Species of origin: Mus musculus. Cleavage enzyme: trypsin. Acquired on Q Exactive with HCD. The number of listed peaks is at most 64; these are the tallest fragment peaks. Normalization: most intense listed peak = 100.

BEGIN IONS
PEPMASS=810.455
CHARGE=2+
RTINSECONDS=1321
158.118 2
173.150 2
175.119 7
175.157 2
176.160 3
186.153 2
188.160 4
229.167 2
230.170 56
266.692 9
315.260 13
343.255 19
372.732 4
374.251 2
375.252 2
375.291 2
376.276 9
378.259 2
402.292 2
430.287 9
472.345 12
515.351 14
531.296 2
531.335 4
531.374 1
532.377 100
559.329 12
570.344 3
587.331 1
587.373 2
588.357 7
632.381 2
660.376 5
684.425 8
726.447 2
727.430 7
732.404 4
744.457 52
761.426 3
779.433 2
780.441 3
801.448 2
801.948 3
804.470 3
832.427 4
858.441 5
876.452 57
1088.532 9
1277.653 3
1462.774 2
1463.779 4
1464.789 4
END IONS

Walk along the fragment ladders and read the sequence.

The precursor is at m/z 810.455, its charge is 2+, and its neutral mass is 1618.895 Da.

The y ladder begins at 19.018 (water plus a proton) and is read from the C-terminus:
y1 175.119: +156.101 = R
y2 532.377: +357.258 = K(+229.16)
y4 744.457: +212.080 = perhaps D + P (order unknown)
y(n) 1277.653: +533.196 = unidentified residues
What is left from the last y ion to MH+: 342.25 = L/I with the terminal +229.16

b series (read from the N-terminus; start 1.007, a proton):
b1 343.255: +342.248 = L/I with the terminal +229.16
b2 430.287: +87.032 = S
b3 559.329: +129.042 = E
b4 660.376: +101.047 = T
b5 761.426: +101.050 = T
b6 876.452: +115.026 = D
b8 1088.532: +212.080 = perhaps D + P (order unknown)
Beyond the last b ion, up to the whole peptide (MH+, less water): 513.36 = perhaps K(+229.16) + R (order unknown)

Result: [TMT6plex]-LSETTD[212.080]K[TMT6plex]R, incomplete where a mass is shown. Each L may be isoleucine.

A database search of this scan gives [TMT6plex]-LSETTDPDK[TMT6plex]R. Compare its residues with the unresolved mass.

PD accounts for the 212.080 gap (calc. 212.080).
Calculated mass 1618.893 Da; observed 1618.895 Da.

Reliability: 99%
Assignments: 175.119 -> y1 | 532.377 -> y2 | 744.457 -> y4 | 531.296 -> y7^2+ | 1277.653 -> y9 | 343.255 -> b1 | 430.287 -> b2 | 559.329 -> b3 | 660.376 -> b4 | 761.426 -> b5 | 876.452 -> b6 | 1088.532 -> b8 | 515.351 -> y2-NH3 | 726.447 -> y4-H2O | 727.430 -> y4-NH3 | 858.441 -> b6-H2O | 315.260 -> a1 | 402.292 -> a2 | 531.335 -> a3 | 632.381 -> a4 | 801.448 -> parent-H2O^2+ | 801.948 -> parent-NH3^2+ | 570.344 -> PDK[TMT6plex] internal | 230.170 -> tag ion